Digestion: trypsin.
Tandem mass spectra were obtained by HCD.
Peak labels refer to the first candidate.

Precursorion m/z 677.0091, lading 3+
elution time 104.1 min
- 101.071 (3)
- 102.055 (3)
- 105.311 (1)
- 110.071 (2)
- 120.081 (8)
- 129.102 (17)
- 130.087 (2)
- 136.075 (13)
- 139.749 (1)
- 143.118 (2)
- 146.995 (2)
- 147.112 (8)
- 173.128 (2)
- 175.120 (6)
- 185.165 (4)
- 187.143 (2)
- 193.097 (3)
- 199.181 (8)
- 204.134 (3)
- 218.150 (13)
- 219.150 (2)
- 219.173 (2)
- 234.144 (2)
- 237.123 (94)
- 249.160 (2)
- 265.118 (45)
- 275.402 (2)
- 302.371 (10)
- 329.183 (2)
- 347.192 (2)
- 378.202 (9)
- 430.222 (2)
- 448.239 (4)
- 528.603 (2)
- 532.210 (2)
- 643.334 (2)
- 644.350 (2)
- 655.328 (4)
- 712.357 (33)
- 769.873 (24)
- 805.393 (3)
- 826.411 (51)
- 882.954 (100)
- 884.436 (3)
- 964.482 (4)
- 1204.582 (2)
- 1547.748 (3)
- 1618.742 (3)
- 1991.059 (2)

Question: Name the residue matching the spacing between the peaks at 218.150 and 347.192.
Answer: The separation is 129.042, consistent with glutamate (E) at residue mass 129.043.

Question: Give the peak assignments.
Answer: 102.055 [imm. E], 120.081 [imm. F], 129.102 [y1-H2O], 130.087 [y1-NH3], 136.075 [imm. Y], 147.112 [y1], 218.150 [y2], 237.123 [a2], 265.118 [b2], 329.183 [y3-H2O], 347.192 [y3], 378.202 [b3], 448.239 [y4], 712.357 [y12^2+], 769.873 [y13^2+], 805.393 [y7], 826.411 [y14^2+], 882.954 [y15^2+], 964.482 [y16^2+]

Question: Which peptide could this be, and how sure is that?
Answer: TYLLDFRSIDDEITEAK - 99%

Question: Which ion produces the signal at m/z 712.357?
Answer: The ion observed at m/z 712.357 is y12^2+. It represents the last 12 residues (FRSIDDEITEAK), charge 2+.

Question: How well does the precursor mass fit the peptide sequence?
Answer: The expected m/z is 677.0090, making the error +0.2 ppm.

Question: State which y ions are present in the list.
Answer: y1, y2, y3, y4, y7, y12, y13, y14, y15 and y16.